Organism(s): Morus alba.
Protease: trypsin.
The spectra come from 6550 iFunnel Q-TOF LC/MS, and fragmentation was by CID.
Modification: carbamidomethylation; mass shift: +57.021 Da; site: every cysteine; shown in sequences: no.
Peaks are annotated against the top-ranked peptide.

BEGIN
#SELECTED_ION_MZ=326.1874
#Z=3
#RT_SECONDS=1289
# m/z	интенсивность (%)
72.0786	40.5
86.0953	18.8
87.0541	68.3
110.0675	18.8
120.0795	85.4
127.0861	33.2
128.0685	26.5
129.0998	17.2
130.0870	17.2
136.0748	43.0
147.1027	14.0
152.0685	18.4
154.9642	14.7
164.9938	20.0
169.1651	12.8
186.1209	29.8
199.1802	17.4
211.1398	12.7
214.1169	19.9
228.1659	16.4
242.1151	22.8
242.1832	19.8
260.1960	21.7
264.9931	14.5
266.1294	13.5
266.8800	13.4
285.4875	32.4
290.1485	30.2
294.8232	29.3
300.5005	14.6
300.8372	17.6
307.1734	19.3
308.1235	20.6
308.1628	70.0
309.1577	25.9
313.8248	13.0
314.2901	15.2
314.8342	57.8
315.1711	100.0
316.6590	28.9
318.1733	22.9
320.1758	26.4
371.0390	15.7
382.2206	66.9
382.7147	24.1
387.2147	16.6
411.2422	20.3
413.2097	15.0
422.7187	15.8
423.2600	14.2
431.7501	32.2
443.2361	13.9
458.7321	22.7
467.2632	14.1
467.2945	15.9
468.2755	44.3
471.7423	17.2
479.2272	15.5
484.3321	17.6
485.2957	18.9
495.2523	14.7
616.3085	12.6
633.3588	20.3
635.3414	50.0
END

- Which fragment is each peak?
  72.0786 [imm. V]; 86.0953 [imm. L/I]; 87.0541 [a1]; 130.0870 [y1-NH3]; 136.0748 [imm. Y]; 186.1209 [a2]; 214.1169 [b2]; 260.1960 [y2]; 318.1733 [y5^2]; 382.2206 [y6^2]; 423.2600 [y3]; 431.7501 [y7^2]; 635.3414 [y5]

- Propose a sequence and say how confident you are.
    NVKPDYLK [near certain]

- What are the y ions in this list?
  y2, y3, y5, y6 and y7.